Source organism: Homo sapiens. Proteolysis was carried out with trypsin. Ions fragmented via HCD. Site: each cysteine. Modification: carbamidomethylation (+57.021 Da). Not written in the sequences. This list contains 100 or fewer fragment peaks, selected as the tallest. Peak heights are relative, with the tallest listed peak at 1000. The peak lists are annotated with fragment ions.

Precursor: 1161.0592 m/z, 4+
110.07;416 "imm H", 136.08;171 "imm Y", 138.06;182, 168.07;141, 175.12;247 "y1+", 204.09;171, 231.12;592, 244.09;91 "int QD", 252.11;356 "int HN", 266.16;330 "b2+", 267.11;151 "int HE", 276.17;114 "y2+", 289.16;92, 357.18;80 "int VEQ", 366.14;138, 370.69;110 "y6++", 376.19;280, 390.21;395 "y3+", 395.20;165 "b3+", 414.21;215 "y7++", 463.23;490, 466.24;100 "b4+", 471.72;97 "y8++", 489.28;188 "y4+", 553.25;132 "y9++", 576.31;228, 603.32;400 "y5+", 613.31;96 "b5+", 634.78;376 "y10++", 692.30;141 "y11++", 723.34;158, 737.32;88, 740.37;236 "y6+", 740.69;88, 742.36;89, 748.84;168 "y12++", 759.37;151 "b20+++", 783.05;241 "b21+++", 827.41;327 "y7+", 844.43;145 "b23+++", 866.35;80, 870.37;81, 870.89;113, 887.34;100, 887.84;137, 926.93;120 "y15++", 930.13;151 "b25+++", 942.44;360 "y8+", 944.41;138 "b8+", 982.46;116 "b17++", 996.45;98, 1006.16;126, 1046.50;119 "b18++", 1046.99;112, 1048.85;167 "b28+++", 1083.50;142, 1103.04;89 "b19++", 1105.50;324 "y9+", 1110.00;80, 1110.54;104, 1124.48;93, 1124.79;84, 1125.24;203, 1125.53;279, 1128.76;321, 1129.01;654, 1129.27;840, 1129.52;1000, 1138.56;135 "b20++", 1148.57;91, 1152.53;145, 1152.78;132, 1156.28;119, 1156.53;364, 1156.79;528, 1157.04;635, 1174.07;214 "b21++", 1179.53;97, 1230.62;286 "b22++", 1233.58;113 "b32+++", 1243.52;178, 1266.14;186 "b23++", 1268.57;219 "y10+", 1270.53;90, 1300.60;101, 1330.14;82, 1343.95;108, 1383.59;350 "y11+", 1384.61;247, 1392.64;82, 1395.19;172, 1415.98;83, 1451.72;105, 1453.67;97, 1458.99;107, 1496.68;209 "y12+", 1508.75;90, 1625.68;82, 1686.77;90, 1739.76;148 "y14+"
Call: KHEAFESDLAAHQDRVEQIAAIAQELNELDYYDSHNVNTR selected as M+1 (prob. 0.85) or KHEAFESDLAAHQDRVEQIAAIAQ[Deamidated]ELNELDYYDSHNVNTR (prob. 0.05)
Modifications: none
Formula: C199H303N59O70
Calculated mass: 4639.1964 Da
Explained intensity: 45%
Backbone bonds with an ion: 26 of 39
From protein: Alpha-actinin-4 (ACTN4, O43707)
Location: 455-494
Observed mass: 4640.208 Da (M+1 peak)
Order not fixed by the main ion series: K1-H2, E6-D8, L9-E17, Q24-E25, N27-E28